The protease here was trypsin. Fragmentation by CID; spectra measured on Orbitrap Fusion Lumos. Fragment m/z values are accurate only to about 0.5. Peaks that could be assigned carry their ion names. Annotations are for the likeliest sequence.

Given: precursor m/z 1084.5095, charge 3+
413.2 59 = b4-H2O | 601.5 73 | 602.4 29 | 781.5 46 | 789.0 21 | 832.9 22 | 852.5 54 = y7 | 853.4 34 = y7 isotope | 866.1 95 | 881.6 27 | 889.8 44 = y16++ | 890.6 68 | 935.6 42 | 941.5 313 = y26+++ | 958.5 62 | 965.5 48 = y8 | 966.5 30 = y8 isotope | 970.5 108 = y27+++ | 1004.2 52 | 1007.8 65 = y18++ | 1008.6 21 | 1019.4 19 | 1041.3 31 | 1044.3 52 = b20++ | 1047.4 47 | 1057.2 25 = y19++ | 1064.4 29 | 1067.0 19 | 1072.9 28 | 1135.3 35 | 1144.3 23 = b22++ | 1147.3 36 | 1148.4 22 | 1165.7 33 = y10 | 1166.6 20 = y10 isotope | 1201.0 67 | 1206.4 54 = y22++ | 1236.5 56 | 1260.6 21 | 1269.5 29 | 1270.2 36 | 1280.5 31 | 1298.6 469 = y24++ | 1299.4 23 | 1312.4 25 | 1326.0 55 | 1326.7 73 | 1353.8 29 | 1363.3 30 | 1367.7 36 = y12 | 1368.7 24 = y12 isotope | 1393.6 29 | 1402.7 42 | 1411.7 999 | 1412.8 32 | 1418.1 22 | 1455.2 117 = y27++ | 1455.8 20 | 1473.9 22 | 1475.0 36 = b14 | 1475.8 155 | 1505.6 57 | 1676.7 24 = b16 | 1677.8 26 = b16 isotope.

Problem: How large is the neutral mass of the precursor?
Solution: 3250.507 Da, where the mass equals 3 times (m/z − 1.00728).

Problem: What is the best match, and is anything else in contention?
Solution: [Acetyl]-AETSPEPSGQLVVHSDAHSDTVLASFEDQR (0.99)

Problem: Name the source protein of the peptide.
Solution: Zinc finger and BTB domain-containing protein 24 (ZBTB24, O43167), residues 2 to 31.

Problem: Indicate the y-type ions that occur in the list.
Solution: y7, y8, y10, y12, y16, y18, y19, y22, y24, y26 and y27.